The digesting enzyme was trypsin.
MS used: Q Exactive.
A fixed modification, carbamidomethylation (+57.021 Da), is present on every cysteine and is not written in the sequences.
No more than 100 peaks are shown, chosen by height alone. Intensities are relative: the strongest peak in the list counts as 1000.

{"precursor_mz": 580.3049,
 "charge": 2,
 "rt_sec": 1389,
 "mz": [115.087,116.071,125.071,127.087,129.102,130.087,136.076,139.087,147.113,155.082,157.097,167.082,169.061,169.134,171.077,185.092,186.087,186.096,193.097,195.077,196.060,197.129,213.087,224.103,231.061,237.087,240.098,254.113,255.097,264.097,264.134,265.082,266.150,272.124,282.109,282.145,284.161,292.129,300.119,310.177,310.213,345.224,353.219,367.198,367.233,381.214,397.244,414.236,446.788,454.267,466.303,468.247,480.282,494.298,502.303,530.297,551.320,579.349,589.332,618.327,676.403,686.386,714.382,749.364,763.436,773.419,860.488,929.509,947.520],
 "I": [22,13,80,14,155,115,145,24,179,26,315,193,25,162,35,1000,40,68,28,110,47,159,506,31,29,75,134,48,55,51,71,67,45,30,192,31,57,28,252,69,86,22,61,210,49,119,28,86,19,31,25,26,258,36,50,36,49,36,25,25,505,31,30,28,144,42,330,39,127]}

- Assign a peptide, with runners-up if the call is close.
  DPSPSPVLGYK, probability 99%

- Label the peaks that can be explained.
  129.10 -> y1-H2O+, 130.09 -> y1-NH3+, 136.08 -> imm. Y, 147.11 -> y1+, 169.13 -> internal PV-CO, 185.09 -> a2+, 186.10 -> a2+ iso1, 195.08 -> b2-H2O+, 197.13 -> internal PV, 213.09 -> b2+, 264.13 -> internal PSP-H2O, 266.15 -> internal SPV-H2O, 272.12 -> a3+, 282.11 -> b3-H2O+, 282.15 -> internal PSP, 284.16 -> internal SPV, 300.12 -> b3+, 310.18 -> y2+, 310.21 -> internal PVL, 367.20 -> y3+, 367.23 -> internal PVLG, 381.21 -> internal PSPV, 397.24 -> internal SPVL, 480.28 -> y4+, 494.30 -> internal PSPVL, 530.30 -> internal PVLGY, 551.32 -> internal PSPVLG, 676.40 -> y6+, 763.44 -> y7+, 860.49 -> y8+, 929.51 -> y9-H2O+, 947.52 -> y9+

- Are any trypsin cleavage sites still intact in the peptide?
  None.

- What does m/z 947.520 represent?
  It is y9+ at m/z 947.520: the last 9 residues (SPSPVLGYK), charge 1+.